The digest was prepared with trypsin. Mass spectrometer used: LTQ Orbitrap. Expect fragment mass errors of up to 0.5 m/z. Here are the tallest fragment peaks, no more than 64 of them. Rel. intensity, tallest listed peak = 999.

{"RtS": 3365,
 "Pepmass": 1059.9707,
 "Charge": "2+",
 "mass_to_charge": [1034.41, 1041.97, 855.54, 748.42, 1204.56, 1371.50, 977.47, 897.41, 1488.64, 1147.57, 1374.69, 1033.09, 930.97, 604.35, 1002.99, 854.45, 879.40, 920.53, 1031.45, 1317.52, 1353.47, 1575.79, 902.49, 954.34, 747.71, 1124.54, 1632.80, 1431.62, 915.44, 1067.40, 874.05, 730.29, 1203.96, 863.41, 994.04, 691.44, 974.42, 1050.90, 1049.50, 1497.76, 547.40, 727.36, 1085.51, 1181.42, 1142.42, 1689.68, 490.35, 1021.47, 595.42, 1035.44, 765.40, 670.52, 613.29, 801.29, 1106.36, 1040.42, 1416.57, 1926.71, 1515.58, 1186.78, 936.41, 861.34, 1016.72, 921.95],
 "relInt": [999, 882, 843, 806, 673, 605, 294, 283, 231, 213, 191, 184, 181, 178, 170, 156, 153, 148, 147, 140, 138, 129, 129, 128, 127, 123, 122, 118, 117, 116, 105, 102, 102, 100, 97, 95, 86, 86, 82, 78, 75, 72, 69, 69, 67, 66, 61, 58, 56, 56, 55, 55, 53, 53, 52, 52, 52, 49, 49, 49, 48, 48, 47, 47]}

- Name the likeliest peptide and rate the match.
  {"GGGSGGGGGSGGGLGLGGGDGSGGGGGSGR": 0.90}

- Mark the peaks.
  1034.41  y14
748.42  y10
1204.56  y16
1371.50  b20
977.47  y13
897.41  b14-H2O
1488.64  y20
1147.57  y15
1374.69  y18
930.97  y26++
604.35  y8
1002.99  y28++
920.53  y12
1031.45  y29++
1317.52  y17
1575.79  y21
902.49  y25++ or y12-H2O
1124.54  b17-H2O
1632.80  y22
1431.62  y19
915.44  b14
874.05  y24++
730.29  y10-H2O
863.41  y11
994.04  y28-H2O++
691.44  y9
974.42  y27++
1050.90  parent-H2O++
1497.76  b22-H2O
547.40  y7
727.36  b12-H2O
1085.51  b16
1689.68  y23
490.35  y6
1035.44  y14 13C
613.29  b10-H2O
1926.71  b29-H2O
1515.58  b22
921.95  y26-H2O++

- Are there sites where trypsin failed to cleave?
  There are none.

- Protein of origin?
  Spider silk-constituting element SpiCE-NMi1 (SpiCE-NMi1, A0A8X6WI55), residues 1096 to 1125.